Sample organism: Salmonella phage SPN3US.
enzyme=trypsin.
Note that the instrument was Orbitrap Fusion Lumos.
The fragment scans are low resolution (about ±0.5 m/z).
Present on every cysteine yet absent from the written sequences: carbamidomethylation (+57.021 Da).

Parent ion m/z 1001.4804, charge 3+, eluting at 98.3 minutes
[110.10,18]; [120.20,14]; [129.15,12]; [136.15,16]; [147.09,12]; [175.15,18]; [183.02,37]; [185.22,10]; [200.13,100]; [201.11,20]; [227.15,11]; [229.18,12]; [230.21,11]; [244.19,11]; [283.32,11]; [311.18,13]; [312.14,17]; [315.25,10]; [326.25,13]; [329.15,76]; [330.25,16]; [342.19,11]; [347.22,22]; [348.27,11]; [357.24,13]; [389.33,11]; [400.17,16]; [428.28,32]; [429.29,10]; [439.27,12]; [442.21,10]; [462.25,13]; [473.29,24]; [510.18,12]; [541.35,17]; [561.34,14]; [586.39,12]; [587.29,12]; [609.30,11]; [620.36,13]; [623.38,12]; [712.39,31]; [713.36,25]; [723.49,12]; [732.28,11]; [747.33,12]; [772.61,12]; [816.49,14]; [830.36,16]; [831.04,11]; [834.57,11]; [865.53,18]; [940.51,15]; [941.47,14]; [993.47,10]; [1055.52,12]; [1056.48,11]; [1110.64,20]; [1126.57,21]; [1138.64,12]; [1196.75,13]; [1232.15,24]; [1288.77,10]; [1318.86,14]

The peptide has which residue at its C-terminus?
Arginine, R.

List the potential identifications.
AQEVLATAHEVADHADAFADLDYNIFR (very high)

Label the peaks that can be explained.
imm H (110.10); imm F (120.20); imm Y (136.15); y1 (175.15); b2-NH3 (183.02); b2 (200.13); b3-H2O (311.18); b3-NH3 (312.14); b3 (329.15); b4 (428.28); b4 M+1 (429.29); b5 (541.35); y5 (712.39); b15^2+ (772.61); b16^2+ (830.36); y14^2+ (834.57); b17^2+ (865.53); y7 (940.51); y8 (1055.52); y9 (1126.57)

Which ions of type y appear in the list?
y1, y5, y7, y8, y9 and y14.